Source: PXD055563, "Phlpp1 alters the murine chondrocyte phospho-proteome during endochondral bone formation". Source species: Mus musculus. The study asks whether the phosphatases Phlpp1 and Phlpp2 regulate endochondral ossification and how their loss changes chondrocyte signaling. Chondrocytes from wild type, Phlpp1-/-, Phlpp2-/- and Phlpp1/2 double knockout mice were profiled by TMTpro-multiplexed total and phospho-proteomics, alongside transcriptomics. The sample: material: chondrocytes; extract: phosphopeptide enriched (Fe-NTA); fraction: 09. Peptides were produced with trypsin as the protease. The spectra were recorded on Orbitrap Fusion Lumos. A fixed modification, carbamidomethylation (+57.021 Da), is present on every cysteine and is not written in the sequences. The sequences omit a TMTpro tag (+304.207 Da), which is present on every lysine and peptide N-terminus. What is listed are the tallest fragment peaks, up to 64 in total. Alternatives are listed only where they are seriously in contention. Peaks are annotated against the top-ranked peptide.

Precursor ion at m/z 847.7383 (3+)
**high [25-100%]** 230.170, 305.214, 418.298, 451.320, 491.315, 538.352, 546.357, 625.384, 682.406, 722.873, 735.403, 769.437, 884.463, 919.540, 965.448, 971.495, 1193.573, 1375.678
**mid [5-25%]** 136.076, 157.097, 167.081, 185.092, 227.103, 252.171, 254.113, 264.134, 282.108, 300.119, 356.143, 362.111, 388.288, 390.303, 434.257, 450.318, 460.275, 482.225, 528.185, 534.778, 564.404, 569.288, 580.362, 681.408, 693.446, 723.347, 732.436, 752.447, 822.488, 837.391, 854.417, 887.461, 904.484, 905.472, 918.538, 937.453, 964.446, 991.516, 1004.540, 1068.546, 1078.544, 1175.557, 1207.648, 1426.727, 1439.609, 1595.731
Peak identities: 451.32 [y1], 546.36 [b2], 682.41 [y4], 1193.57 [b8], 538.35 [y2], 769.44 [y5], 418.30 [b1], 971.50 [y7], 625.38 [y3], 884.46 [y6], 1375.68 [b10-H3PO4], 305.21 [intact tag], 991.52 [b6], 887.46 [b5-NH3], 732.44 [b3], 167.08 [int PS-H2O], 904.48 [b5], 534.78 [y8++], 390.30 [a1], 300.12 [int PSD], 1068.55 [y8], 282.11 [int PSD-H2O], 185.09 [int PS], 1078.54 [b7], 1175.56 [b8-H2O], 569.29 [y9-H3PO4++], 157.10 [int PS-CO]
Suggested sequence: LQWDGSSDLS(+79.97)PSDSGSSK
Assignment confidence: 99%
Chemical formula: C92[13C]14H168N23[15N]4O42P
Intensity explained: 56%
Backbone bonds with an ion: 15 of 17
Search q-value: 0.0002
Species: Mus musculus
Looks chimeric with: SVPM(+15.99)STVFYPSDGVATEK (3+), giving 491.32 [b2], 580.36 [y2], 681.41 [y3], 735.40 [b4], 752.45 [y4], 1207.65 [y9]